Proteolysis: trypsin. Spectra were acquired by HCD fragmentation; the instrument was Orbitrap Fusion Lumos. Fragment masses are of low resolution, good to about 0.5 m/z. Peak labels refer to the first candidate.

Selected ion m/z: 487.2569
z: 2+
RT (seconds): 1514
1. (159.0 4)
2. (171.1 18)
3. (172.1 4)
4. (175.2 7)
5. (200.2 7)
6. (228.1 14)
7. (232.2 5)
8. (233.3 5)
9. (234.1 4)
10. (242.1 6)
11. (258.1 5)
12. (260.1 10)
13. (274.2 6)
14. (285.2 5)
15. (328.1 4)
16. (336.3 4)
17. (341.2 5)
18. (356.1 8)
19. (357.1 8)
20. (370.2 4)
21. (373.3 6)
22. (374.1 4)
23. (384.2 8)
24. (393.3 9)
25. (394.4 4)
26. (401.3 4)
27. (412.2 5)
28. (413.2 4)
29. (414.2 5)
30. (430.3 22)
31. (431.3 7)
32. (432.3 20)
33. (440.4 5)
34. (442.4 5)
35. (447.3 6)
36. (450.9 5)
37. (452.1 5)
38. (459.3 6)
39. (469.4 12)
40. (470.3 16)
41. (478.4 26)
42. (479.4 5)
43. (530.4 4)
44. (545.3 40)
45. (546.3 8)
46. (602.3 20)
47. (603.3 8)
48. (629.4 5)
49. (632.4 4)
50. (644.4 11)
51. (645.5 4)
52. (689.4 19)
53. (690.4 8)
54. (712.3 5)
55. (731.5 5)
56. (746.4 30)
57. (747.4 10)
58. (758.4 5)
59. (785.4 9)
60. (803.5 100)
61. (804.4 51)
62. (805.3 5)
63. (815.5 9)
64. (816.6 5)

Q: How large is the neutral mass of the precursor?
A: Subtract 1.00728 from the m/z and multiply the result by 2: 972.499 Da.

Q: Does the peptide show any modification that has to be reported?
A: No reportable modification.

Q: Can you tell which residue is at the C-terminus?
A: Arginine, i.e. R.

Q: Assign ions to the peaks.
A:
y1 +R	175.2
y2 +V	274.2
y3 +V	373.3
y4 +G	430.3
y5 +D	545.3
y6 +G	602.3
y7 +S	689.4
y8 +G	746.4
y9 +G	803.5
b2 +GL	171.1
b3 +G	228.1
b4 +G	285.2
y9-H2O	785.4
y9-H2O^2+	393.3
a3	200.2
a6	401.3
prec-H2O^2+	478.4
y4 M+1	431.3
y5 M+1	546.3
y6 M+1	603.3
y7 M+1	690.4
y8 M+1	747.4
y9 M+1	804.4

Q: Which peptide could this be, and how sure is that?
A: GLGGSGDGVVR
Certainty: 0.99

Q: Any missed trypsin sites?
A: Count: 0.

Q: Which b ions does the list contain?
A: b2, b3 and b4.